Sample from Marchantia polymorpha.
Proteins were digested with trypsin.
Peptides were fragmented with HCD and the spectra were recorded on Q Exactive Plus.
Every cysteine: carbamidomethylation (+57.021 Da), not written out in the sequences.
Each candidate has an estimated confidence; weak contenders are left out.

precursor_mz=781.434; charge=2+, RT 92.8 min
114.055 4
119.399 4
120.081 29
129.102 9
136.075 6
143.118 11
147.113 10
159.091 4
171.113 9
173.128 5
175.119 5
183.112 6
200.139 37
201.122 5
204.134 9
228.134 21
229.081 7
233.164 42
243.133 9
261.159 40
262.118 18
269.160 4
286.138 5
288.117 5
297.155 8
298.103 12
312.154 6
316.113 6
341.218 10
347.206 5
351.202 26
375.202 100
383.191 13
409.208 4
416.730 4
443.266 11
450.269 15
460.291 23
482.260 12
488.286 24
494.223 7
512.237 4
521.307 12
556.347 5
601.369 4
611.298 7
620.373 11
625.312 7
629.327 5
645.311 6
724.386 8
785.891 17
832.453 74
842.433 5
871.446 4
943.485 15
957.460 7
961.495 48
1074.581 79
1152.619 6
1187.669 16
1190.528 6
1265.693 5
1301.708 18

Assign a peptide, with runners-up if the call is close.
LFNIIEPDVAVFGK 99%

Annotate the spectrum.
y1 (147.113) | y2 (204.134) | y3 (351.202) | y4 (450.269) | y5 (521.307) | y6 (620.373) | y8 (832.453) | y8^2 (416.730) | y9 (961.495) | y10 (1074.581) | y11 (1187.669) | y12 (1301.708) | b2 (261.159) | b3 (375.202) | b4 (488.286) | b5 (601.369) | y1-H2O (129.102) | y9-H2O (943.485) | a2 (233.164) | a3 (347.206) | a4 (460.291) | VA-CO internal (143.118) | VA internal (171.113) | NI-CO internal (200.139) | NI internal (228.134) | IE internal (243.133) | FN internal (262.118) | DVA internal (286.138) | PDV internal (312.154) | NII internal (341.218) | PDVA internal (383.191) | PDVAV internal (482.260) | PDVAVF internal (629.327) | immonium F (120.081)

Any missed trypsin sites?
It has none.

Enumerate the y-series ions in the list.
y1, y2, y3, y4, y5, y6, y8, y9, y10, y11 and y12.

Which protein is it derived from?
Pantoate--beta-alanine ligase (Mp_3g05500, A0AAF6AXQ0), residues 161 to 174 (shared; other genes: 1).

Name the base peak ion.
The ion observed at m/z 375.202 is b3. It represents the first 3 residues (LFN), charge 1+.